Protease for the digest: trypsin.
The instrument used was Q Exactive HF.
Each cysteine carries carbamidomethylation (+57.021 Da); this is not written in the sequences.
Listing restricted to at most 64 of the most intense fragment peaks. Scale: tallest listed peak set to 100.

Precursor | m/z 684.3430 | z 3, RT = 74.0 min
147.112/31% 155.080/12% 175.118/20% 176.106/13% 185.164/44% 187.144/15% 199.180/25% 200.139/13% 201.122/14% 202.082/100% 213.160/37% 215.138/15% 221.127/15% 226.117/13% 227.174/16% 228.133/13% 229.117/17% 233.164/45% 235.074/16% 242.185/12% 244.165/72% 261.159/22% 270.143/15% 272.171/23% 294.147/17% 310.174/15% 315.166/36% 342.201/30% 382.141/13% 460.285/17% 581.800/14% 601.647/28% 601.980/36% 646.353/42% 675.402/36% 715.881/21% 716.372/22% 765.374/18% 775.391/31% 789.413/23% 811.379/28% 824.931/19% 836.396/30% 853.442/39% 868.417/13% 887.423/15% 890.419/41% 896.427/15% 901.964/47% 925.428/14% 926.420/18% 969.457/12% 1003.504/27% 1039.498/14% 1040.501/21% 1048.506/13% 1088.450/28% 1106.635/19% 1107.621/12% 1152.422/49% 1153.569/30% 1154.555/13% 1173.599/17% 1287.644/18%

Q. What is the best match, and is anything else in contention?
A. IFEDMKNGLLDEGEATLR
Est. probability: 0.99

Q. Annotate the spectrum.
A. 175.12 (y1), 233.16 (a2), 261.16 (b2), 315.17 (y6-17^2), 342.20 (internal LLD), 460.29 (y4), 646.35 (y6), 765.37 (y14-17^2), 775.39 (y7), 887.42 (y16-17^2), 890.42 (y8), 969.46 (y17^2), 1003.50 (y9), 1048.51 (b9), 1173.60 (y11), 1287.64 (y12)

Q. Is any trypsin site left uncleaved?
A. The sequence shows 1: after K6.

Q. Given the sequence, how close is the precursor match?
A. The error is +1.5 ppm relative to the theoretical m/z of 684.3420.